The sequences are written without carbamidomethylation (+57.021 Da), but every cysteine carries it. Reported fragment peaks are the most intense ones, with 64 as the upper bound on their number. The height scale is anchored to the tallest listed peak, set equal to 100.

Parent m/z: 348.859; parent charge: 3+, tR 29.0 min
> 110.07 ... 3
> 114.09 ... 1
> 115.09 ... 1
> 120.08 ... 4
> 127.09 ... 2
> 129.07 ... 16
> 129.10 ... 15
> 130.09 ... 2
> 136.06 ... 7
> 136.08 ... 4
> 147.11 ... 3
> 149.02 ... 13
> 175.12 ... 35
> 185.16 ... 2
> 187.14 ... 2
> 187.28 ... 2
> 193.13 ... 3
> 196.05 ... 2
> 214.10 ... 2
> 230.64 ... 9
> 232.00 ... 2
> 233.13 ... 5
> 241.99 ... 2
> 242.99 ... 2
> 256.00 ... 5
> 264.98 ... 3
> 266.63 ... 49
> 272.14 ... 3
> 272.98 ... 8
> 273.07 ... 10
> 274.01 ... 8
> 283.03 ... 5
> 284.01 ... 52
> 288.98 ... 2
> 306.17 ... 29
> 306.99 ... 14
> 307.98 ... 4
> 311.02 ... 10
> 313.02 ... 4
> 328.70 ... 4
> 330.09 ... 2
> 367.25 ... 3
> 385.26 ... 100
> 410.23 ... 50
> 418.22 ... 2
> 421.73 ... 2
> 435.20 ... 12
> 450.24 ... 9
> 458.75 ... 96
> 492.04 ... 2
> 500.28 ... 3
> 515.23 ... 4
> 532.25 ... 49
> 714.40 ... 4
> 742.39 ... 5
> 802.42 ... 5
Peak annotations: 175.12 y(1)+ +R, 385.26 y(3)+ +PL, 193.13 y(3)++, 500.28 y(4)+ +D, 328.70 y(5)++ +R, 410.23 y(6)++ +Y, 458.75 y(7)++ +P, 306.17 y(7)+++, 129.07 b(2)+ +GA, 367.25 y(3)-H2O+, 802.42 y(6)-NH3+, 450.24 y(7)-NH3++, 272.14 internal RD, 435.20 internal YRD, 532.25 internal PYRD, 742.39 internal PYRDPL, 136.08 Y immonium
Ranking:
* GAPYRDPLR - confident, 99%
PTMs: none | Chemical formula: C46H73N15O13 | Monoisotopic mass: 1043.5512 Da | Cleavages seen: 6 of 8 | Protein match: Carbohydrate sulfotransferase 12 (CHST12, Q9NRB3) | Residues: 193-201 | Residues whose order the peaks leave open: G1-A2, P7-L8

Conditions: Source species: Homo sapiens. Proteins were cut into peptides with trypsin. Frag. method: HCD.